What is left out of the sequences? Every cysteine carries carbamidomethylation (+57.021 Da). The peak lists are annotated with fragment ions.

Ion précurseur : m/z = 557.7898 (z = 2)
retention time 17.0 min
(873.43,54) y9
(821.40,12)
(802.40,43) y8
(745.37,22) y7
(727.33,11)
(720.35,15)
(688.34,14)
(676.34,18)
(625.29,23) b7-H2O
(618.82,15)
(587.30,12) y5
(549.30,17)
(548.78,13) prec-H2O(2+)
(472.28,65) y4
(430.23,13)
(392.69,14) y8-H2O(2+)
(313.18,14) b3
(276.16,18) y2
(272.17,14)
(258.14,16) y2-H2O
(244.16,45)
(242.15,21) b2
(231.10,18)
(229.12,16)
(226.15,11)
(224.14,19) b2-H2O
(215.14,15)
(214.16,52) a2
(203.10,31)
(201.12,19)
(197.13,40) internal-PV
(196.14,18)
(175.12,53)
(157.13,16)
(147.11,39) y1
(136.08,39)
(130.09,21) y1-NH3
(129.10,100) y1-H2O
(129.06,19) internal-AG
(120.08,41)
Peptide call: QIAGGTDPVEK
Estimated confidence: 50%
Could also be: QLAGGTDPVEK (confidence 50%)
Precursor neutral mass: 1113.565 Da

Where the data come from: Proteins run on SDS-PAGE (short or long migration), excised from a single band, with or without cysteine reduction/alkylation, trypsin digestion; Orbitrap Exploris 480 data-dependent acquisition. Experimental condition: material: tomb wall material. Peptides were produced with trypsin as the protease. The measurements were made on Orbitrap Exploris 480.